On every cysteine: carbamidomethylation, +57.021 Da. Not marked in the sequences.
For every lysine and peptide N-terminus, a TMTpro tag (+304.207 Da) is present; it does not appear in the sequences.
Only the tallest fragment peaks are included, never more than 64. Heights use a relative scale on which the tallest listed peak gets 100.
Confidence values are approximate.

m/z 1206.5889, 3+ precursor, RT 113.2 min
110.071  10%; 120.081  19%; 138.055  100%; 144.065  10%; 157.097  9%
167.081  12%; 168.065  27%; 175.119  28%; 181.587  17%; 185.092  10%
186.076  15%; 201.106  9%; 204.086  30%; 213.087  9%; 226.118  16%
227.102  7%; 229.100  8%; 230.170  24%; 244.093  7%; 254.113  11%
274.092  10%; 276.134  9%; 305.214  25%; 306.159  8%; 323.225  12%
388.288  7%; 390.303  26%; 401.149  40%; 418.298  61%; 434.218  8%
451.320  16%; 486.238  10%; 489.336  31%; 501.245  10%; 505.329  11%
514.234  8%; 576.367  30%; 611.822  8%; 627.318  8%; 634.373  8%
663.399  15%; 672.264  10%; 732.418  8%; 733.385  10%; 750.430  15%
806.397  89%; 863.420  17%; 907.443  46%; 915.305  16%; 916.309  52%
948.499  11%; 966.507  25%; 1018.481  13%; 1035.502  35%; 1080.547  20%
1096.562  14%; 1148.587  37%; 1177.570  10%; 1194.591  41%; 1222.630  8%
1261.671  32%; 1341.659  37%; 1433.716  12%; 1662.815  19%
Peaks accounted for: 806.397 y6, 418.298 b1, 907.443 y7, 1194.591 b9, 401.149 int PMGD, 1148.587 y9, 1341.659 b10, 1035.502 y8, 1261.671 y10, 489.336 b2, 576.367 b3, 175.119 y1, 390.303 a1, 966.507 b7, 305.214 cleaved tag, 1080.547 b8, 120.081 immonium F, 226.118 int PQ, 663.399 b4, 750.430 b5, 1018.481 y8-NH3, 167.081 int SP-H2O, 1433.716 y12, 948.499 b7-H2O, 1177.570 b9-NH3, 501.245 int PQFQ, 185.092 int SP, 157.097 int SP-CO, 201.106 int PM-CO, 276.134 int QF, 627.318 int PMGDIL, 434.218 y3, 306.159 y2, 732.418 b5-H2O, 514.234 int PMGDI, 229.100 int PM, 244.093 int EN
Possible sequences: {"IASSSSENNFLSGSPSSPMGDILQTPQFQMR": 0.99}
Modified residues: only the fixed ones
Calculated mass: 3616.7462 Da
Bond coverage: 18 of 30
Protein's organism: Mus musculus
Residues the ladder does not order: S6-E7, L11-M19, G20-D21, P26-F28

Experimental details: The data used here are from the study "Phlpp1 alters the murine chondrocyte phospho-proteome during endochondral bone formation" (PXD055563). The material is from Mus musculus. Protein cleavage by trypsin. The instrument was Orbitrap Fusion Lumos.